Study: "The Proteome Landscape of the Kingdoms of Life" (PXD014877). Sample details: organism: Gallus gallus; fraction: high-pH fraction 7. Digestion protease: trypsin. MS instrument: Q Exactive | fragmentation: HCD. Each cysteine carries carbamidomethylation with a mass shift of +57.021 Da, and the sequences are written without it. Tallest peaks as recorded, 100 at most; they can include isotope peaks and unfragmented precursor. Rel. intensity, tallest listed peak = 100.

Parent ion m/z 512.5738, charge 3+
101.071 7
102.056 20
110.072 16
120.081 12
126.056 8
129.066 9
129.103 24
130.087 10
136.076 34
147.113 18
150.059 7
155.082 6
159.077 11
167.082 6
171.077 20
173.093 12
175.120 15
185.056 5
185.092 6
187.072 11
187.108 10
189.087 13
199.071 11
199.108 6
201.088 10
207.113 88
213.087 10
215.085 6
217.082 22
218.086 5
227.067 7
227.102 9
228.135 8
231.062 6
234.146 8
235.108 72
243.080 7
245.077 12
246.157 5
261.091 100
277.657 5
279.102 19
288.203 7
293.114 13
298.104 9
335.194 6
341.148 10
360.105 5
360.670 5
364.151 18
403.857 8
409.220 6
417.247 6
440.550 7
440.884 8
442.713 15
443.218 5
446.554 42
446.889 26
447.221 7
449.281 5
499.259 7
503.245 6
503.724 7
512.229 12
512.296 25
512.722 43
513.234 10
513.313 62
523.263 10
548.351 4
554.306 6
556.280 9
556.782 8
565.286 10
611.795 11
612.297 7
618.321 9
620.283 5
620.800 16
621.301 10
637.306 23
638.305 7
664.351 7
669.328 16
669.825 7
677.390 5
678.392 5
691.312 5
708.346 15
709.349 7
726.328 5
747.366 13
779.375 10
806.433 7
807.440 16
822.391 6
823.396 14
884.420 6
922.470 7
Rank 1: [Gln->pyro-Glu]-QSPENIHEAEDRK (very high, 99%)
Modified residues: cyclisation to pyroglutamate on the N-terminus; Elemental formula: C63H98N20O25; Calculated mass: 1534.7012 Da; Intensity explained: 26%; Organism: Gallus gallus; Precursor neutral mass: 1534.700 Da; Residues the ladder does not order: Q1-S2, A9-R12
Fragment ions: y11+++ (446.55), y11+++ M+1 (446.89), y1-H2O (129.10), immonium E (102.06), a2 (171.08), b3-NH3 (279.10), y1 (147.11), immonium H (110.07), y11++ (669.33), y10++ (620.80), y7++ (442.71), y6 (747.37), b2 (199.07), y10-H2O++ (611.80), y1-NH3 (130.09), y10++ M+1 (621.30), y5 (618.32), y9++ (556.28), y9++ M+1 (556.78), y10-H2O++ M+1 (612.30), immonium Q (101.07), y11++ M+1 (669.83), y8++ (499.26), y11+++ M+2 (447.22), y7 (884.42), y7++ M+1 (443.22)
Probably mixed in: EDAANNYAR [z=2] - y1 (175.12), b2 (245.08), y2 (246.16), y3 (409.22), y4 (523.26), y5 (637.31), y6 (708.35), y7 (779.38)